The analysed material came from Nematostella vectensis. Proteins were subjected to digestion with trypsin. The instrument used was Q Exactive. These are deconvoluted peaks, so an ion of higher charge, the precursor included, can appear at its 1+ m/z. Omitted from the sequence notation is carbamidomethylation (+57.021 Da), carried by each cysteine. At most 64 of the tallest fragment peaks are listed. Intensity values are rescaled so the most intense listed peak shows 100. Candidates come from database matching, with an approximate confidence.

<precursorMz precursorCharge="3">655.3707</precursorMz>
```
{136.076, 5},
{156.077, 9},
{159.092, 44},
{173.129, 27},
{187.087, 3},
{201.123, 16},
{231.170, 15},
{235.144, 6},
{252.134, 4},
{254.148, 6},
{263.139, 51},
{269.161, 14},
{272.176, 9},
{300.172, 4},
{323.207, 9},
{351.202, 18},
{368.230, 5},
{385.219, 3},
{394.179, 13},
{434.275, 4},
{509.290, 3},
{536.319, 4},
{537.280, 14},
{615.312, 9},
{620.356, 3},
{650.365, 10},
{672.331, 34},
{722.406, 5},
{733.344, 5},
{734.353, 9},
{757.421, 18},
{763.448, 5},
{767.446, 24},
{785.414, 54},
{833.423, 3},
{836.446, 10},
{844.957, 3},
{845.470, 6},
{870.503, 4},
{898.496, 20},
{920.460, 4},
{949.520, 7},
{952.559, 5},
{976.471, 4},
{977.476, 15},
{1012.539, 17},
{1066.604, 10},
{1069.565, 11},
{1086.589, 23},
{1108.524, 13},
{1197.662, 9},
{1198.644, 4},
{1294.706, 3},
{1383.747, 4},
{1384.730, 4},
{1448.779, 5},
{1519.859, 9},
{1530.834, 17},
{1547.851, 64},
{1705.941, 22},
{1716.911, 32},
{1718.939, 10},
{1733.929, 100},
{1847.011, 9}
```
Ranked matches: {"RVETEGILNGKPPGVWLV": "99%"}
Elemental formula: C90H146N24O25; Monoisotopic mass: 1963.0891 Da; Explained intensity: 67%; Measured neutral mass: 1963.090 Da; Cleavage: one end was not made by the enzyme; Residues the ladder does not order: R1-E3, T4-E5, P13-G14
Fragment matches: {"231.170": "y2", "767.446": "y7", "952.559": "y9", "1066.604": "y10", "385.219": "b3", "615.312": "b5", "672.331": "b6", "785.414": "b7", "898.496": "b8", "1012.539": "b9", "1069.565": "b10", "1197.662": "b11", "1294.706": "b12", "1448.779": "b14", "1547.851": "b15", "1733.929": "b16", "1847.011": "b17", "1530.834": "b15-NH3", "1716.911": "b16-NH3", "757.421": "a7", "870.503": "a8", "1519.859": "a15", "1705.941": "a16", "252.134": "int. PPG", "254.148": "int. PGV", "272.176": "int. WL-CO", "300.172": "int. WL", "323.207": "int. KPP", "351.202": "int. PPGV", "537.280": "int. PPGVW", "650.365": "int. PPGVWL", "159.092": "imm. W"}